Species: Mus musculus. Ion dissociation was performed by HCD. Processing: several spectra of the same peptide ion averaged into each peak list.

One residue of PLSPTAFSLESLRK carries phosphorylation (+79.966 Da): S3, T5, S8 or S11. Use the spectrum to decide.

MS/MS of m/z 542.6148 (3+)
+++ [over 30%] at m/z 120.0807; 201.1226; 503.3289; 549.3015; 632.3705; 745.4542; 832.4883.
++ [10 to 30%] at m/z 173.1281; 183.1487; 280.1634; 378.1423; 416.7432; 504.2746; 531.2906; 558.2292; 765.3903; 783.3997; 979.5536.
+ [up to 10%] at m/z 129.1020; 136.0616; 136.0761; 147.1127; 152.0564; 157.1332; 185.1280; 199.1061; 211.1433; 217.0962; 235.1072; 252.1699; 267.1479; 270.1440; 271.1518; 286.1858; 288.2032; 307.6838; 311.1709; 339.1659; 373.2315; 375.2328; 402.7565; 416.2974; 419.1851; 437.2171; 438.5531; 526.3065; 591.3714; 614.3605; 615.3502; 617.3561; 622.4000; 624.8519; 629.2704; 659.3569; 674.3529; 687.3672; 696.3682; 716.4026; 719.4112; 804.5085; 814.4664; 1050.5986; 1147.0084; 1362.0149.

The location is S3: PLS[+79.9663]PTAFSLESLRK. Looking at b3+ at 378.1423 and y11++ at 624.8519, the match is with S3, not with T5. The modification must be on S3, not on S8, to fit b3+ at 378.1423, y7+ at 832.4883 and y8+ at 979.5536. The assignment to S3 agrees with y4+ at 503.3289, y5+ at 632.3705 and y7+ at 832.4883, while the assignment to S11 does not.

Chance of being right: 0.99
Fragment annotation:
120.0807  imm(F)
129.1020  y1-H2O+
147.1127  y1+
173.1281  int SL-CO
183.1487  a2+
199.1061  int PT
201.1226  int SL
211.1433  b2+
217.0962  int FS-H2O
235.1072  int FS
252.1699  y4++
270.1440  int PTA
280.1634  b3-H3PO4+
286.1858  y2-NH3+
307.6838  y5-H2O++
373.2315  y6++
378.1423  b3+
416.2974  y3+
416.7432  y7++
503.3289  y4+
549.3015  b6-H3PO4+
558.2292  b5-H2O+
614.3605  y5-H2O+
615.3502  y5-NH3+
624.8519  y11++
629.2704  b6-H2O+
632.3705  y5+
659.3569  y12-H3PO4++
696.3682  b7-H3PO4+
745.4542  y6+
783.3997  b8-H3PO4+
814.4664  y7-H2O+
832.4883  y7+
979.5536  y8+
1050.5986  y9+